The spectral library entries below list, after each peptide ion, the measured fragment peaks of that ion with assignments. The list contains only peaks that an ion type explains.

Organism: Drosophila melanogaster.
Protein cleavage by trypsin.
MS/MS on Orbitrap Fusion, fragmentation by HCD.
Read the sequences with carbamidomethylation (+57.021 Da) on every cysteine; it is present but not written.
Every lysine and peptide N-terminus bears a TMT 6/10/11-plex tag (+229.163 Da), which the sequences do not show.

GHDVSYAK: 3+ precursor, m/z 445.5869
110.071	62	imm(H)
136.075	63	imm(Y)
212.629	84	b2^2
230.170	100	whole tag
270.142	95	b3^2
287.191	16	b1
376.275	96	y1
424.250	39	b2
539.278	65	b3
610.377	15	y3
Posterior probability: 85%

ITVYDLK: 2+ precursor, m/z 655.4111
136.075	7	imm(Y)
201.123	7	internal-TV
230.170	100	whole tag
315.259	26	a1
343.254	25	b1
376.275	31	y1
444.301	23	b2
471.349	4	y2-H2O
489.359	36	y2
515.377	4	a3
525.361	4	b3-H2O
543.368	20	b3
604.388	12	y3
706.435	8	b4
767.451	14	y4
821.460	30	b5
866.520	5	y5
934.544	5	b6
967.566	20	y6
Posterior probability: 99%

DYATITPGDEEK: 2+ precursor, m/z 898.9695
136.075	4	imm(Y)
230.170	93	whole tag
270.107	4	internal-PGD
345.196	50	b1
376.275	43	y1
399.150	4	internal-PGDE
480.265	17	a2
505.318	19	y2
508.260	33	b2
528.193	6	internal-PGDEE
551.302	13	a3
579.297	45	b3
616.350	4	y3-H2O
634.361	33	y3
652.349	11	a4
662.334	26	b4-H2O
680.344	67	b4
765.433	10	a5
775.417	13	b5-H2O
793.429	30	b5
806.409	9	y5
866.483	5	a6
876.465	12	b6-H2O
885.449	5	y6-H2O
889.964	10	precursor-H2O^2
894.475	30	b6
903.461	100	y6
1004.508	44	y7
1117.593	11	y8
1163.576	12	b9
1218.640	12	y9
1289.675	7	y10
1421.666	4	b11
1452.743	8	y11
Posterior probability: 99%

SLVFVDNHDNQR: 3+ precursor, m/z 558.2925
110.071	90	imm(H)
112.087	8	imm(R-NH3)
120.081	85	imm(F)
158.092	8	y1-NH3
175.119	43	y1
224.114	9	internal-NH-CO
230.169	64	whole tag
252.108	8	internal-NH
253.093	6	internal-HD
303.177	7	y2
317.201	43	b1
335.156	14	y5^2
402.291	21	a2
417.220	43	y3
430.286	91	b2
501.358	16	a3
529.354	100	b3
532.246	37	y4
648.429	16	a4
669.305	15	y5
676.422	44	b4
783.346	15	y6
881.350	10	y7-NH3
890.521	12	b6
898.375	20	y7
997.441	6	y8
Posterior probability: 99%

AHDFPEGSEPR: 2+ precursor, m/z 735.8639
110.071	19	imm(H)
112.087	13	imm(R-NH3)
158.092	27	y1-NH3
175.119	69	y1
230.170	100	whole tag
255.145	21	y2-NH3
272.171	69	y2
301.207	25	b1
438.267	11	b2
545.268	22	y5
553.291	44	b3
700.360	26	b4
726.857	35	precursor-H2O^2
771.362	21	y7
918.431	48	y8
1033.458	12	y9
1070.502	10	b8
Posterior probability: 99%